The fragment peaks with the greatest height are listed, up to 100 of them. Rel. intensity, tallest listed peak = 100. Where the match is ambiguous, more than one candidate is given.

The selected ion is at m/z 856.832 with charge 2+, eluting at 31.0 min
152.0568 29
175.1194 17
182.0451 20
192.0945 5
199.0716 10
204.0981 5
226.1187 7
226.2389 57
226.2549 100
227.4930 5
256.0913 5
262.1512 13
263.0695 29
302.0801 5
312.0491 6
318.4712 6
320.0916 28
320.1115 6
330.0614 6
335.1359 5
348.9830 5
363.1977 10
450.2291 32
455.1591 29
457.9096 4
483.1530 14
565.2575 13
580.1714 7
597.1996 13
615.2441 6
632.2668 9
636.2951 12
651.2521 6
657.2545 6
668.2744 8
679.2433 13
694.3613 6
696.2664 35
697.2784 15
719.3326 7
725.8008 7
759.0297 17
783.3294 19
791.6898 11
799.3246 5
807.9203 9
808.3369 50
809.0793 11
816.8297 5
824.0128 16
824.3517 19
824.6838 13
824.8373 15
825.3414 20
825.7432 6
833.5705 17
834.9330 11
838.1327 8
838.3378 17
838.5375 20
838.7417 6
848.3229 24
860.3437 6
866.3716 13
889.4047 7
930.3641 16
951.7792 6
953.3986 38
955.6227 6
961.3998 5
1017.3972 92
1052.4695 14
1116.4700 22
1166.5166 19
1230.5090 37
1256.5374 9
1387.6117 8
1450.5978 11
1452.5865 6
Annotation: {"y1": 175.1194, "b2-CH4SO": 199.0716, "b3-CH4SO": 256.0913, "y2": 262.1512, "b2": 263.0695, "b3-H2O": 302.0801, "b3": 320.0916, "internal GYN": 335.1359, "y3": 363.1977, "y4": 450.2291, "a4": 455.1591, "b4": 483.1530, "y5": 565.2575, "b5-NH3": 580.1714, "b5": 597.1996, "b6-CH4SO": 632.2668, "y6": 636.2951, "a6": 668.2744, "b6-NH3": 679.2433, "b6": 696.2664, "y13^2": 725.8008, "y7": 799.3246, "p-CH4SO^2": 824.8373, "p-CH4SO^2 isotope": 825.3414, "p-NH3^2": 848.3229, "y8": 930.3641, "y9": 1017.3972, "y10": 1116.4700, "y11": 1230.5090, "y13": 1450.5978}
Proposed sequence: DM(ox)GYNVSMM(diox)ADSTSR
ID confidence: strong, 85%
Other candidates: DM(ox)GYNVSM(diox)MADSTSR (very weak, 5%)
Same sequence; the site is what is uncertain.
Chemical formula: C65H105N19O29S3; Calculated mass: 1711.6488 Da; Intensity explained: 44%; Measured neutral mass: 1711.649 Da

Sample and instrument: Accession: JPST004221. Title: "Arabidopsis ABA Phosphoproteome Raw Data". Derived from Arabidopsis thaliana. Recorded for this sample: strain: Col-0; genotype: wild type; material: root; treatment: abscisic acid (ABA); dose: 50 µM; time: 0 min; extract: phosphopeptide enrichment (HAMMOC). Digestion was done with trypsin. Acquisition details: instrument Q Exactive, fragmentation HCD.